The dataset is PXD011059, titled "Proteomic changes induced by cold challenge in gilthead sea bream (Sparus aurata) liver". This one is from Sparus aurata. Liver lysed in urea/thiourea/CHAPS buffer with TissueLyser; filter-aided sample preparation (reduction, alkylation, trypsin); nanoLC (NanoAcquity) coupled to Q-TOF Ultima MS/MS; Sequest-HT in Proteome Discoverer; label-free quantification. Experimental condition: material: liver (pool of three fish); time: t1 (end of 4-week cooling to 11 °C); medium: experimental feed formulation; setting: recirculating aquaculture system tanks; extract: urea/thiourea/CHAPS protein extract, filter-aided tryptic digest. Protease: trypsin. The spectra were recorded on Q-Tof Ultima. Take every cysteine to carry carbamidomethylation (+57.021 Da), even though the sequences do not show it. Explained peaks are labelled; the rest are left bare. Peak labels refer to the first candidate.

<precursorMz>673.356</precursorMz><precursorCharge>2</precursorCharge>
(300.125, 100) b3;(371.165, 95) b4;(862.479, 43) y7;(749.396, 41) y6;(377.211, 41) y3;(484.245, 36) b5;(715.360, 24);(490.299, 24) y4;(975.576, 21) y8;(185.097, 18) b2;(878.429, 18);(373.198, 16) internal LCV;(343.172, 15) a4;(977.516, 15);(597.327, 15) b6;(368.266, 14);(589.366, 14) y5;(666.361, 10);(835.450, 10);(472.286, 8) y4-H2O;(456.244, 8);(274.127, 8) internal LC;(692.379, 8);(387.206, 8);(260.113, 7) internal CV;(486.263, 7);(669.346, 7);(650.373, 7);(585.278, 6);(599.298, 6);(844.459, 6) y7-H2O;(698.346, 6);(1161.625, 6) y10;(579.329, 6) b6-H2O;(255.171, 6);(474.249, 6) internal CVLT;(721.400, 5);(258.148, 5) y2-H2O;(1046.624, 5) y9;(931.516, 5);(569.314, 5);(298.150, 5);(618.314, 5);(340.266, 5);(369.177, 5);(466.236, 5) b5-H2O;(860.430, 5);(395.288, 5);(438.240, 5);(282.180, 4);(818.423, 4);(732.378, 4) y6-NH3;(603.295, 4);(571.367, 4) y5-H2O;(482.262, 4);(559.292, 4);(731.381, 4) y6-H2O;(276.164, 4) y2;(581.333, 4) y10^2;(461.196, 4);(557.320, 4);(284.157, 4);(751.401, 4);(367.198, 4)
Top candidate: [Formyl]-GVDALLCVLTEK [probable, 90%]
Modified residues: formylation on the N-terminus
Formula: C58H100N14O20S
Calculated mass: 1344.6959 Da
Explained intensity: 69%
Bond coverage: 9 of 11
Protein: Glyoxylate reductase/hydroxypyruvate reductase (grhprb, A0A671UDP4)
Organism: Sparus aurata
Precursor neutral mass: 1344.697 Da
Order taken from the database: G1-V2, E11-K12